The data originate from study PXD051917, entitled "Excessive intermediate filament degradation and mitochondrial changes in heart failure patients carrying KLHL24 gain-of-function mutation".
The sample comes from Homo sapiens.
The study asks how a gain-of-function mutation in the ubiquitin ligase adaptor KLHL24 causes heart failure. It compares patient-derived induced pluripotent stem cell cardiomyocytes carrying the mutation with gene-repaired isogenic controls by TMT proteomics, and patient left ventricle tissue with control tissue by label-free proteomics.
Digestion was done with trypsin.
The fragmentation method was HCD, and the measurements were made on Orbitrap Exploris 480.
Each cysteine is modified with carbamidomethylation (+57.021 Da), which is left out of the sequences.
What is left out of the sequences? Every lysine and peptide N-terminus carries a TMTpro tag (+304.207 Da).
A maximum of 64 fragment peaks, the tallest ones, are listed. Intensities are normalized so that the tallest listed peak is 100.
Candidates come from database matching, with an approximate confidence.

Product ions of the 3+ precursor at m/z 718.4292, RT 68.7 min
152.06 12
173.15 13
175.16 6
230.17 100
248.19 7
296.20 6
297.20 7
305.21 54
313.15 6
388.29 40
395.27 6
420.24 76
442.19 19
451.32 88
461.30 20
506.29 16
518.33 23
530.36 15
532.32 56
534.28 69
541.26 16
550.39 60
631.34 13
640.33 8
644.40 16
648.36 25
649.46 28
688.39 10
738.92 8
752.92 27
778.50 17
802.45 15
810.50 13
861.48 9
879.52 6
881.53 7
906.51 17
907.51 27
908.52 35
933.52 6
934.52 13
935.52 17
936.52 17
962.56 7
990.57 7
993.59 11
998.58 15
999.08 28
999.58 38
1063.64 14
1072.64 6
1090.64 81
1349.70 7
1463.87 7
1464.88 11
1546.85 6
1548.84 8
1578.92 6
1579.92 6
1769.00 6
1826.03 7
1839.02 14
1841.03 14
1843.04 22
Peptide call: DNPKPSQEVVK
Match confidence: 0.99
Could also be: none
Modifications: only the fixed ones
Calculated monoisotopic mass: 2152.2674 Da
Precursor error: -0.7 ppm
Bond coverage: 9 of 10
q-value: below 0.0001
From protein: Histone-lysine N-methyltransferase SMYD1 (SMYD1, Q8NB12)
Residues: 293-303
Organism: Homo sapiens
Measured neutral mass: 2152.266 Da
Residues the ladder does not order: S6-Q7
Interpreted peaks:
* 451.32 = y1 +K
* 550.39 = y2 +V
* 649.46 = y3 +V
* 778.50 = y4 +E
* 993.59 = y6 +SQ
* 1090.64 = y7 +P
* 810.50 = y9²⁺ +PK
* 420.24 = b1 +D
* 534.28 = b2 +N
* 631.34 = b3 +P
* 1063.64 = b4 +K
* 532.32 = b4²⁺
* 688.39 = b7²⁺ +PSQ
* 752.92 = b8²⁺ +E
* 802.45 = b9²⁺ +V
* 1072.64 = y7-H2O
* 506.29 = a2
* 313.15 = internal-PSQ
* 442.19 = internal-PSQE
* 530.36 = internal-PK
* 541.26 = internal-PSQEV
* 640.33 = internal-PSQEVV
* 644.40 = internal-NPK
* 305.21 = cleaved tag